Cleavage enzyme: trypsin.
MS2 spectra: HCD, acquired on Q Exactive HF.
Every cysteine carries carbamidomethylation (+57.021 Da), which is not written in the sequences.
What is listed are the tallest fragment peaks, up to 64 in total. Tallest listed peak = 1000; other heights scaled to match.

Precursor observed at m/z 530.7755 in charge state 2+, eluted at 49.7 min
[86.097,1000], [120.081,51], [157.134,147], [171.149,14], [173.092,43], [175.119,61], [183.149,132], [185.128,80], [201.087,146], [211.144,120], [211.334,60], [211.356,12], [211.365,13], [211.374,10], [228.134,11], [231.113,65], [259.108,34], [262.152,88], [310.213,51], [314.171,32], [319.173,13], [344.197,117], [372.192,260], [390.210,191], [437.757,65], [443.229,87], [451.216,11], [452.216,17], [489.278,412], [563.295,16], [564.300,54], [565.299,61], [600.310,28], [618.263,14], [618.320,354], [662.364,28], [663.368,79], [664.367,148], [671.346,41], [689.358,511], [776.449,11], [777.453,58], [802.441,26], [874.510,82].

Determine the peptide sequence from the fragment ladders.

The precursor has m/z 530.7755 and charge 2+, which gives a neutral mass of 1059.536 Da.

The y ladder begins at 19.018 (water plus a proton) and is read from the C-terminus:
y1 175.119: +156.101 = R
y2 262.152: +87.033 = S
y3 390.210: +128.058 = Q
y4 489.278: +99.068 = V
y5 618.320: +129.042 = E
y6 689.358: +71.038 = A
y7 802.441: +113.083 = L/I
Gap from the last y ion to MH+: 258.10 = a mass that would fit E + E

b-ion series, N-terminus onward, starting at 1.007 (a proton):
b2 259.108: +258.101 = a mass that would fit E + E
b3 372.192: +113.084 = L/I
b4 443.229: +71.037 = A
b6 671.346: +228.117 = a gap that fits D + L/I, or E + V (order open)
Final b -> MH+ less water: 371.19 = a stretch that the mass alone does not identify

Putting the steps together: {258.101}LAEVQSR. This is not a full sequence. Mass does not tell L from I, so L stands for either.

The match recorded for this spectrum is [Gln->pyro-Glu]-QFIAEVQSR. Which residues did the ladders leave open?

258.101: [Gln->pyro-Glu]-QF, 258.100 by calculation
Peptide mass: 1059.535 Da (calculated).

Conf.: 99%
Fragment matches:
| m/z | ion |
|---|---|
| 86.097 | immonium L/I |
| 120.081 | immonium F |
| 157.134 | IA-CO internal |
| 173.092 | AE-CO internal |
| 175.119 | y1+ |
| 185.128 | IA internal |
| 201.087 | AE internal |
| 228.134 | VQ internal |
| 231.113 | a2+ |
| 259.108 | b2+ |
| 262.152 | y2+ |
| 314.171 | IAE internal |
| 344.197 | a3+ |
| 372.192 | b3+ |
| 390.210 | y3+ |
| 443.229 | b4+ |
| 489.278 | y4+ |
| 600.310 | y5-H2O+ |
| 618.320 | y5+ |
| 671.346 | b6+ |
| 689.358 | y6+ |
| 802.441 | y7+ |